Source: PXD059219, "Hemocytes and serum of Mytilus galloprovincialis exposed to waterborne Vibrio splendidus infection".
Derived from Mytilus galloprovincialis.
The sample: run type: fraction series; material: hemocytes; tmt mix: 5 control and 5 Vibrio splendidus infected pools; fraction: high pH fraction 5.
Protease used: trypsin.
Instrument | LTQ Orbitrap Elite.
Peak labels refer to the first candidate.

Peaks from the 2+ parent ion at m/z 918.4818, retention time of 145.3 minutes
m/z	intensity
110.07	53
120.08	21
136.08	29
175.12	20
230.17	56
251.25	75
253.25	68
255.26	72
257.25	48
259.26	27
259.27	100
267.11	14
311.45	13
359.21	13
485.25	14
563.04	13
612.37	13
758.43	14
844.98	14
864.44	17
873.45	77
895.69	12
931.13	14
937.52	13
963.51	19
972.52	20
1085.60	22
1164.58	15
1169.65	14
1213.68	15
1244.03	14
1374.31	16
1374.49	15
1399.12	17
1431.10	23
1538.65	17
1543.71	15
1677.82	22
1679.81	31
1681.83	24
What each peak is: 175.12 [y1]; 485.25 [y3]; 864.44 [y6]; 963.51 [y7]; 359.21 [b1]; 758.43 [b5]; 873.45 [b6]; 972.52 [b7]; 1085.60 [b8]; 110.07 [imm(H)]; 120.08 [imm(F)]; 136.08 [imm(Y)]; 230.17 [whole tag]
First choice: [+229.1629]-ESQALDVLHEYFR (prob. 99%)
Molecular formula: C80[13C]4H127N20[15N]O25 | Backbone bonds with an ion: 7 of 12 | Protein match: 40S ribosomal protein S12 (MGAL_10B089886, A0A8B6D961) | Protein positions: 123-135 | Stretches of unproven order: S2-L5, H9-E10, Y11-F12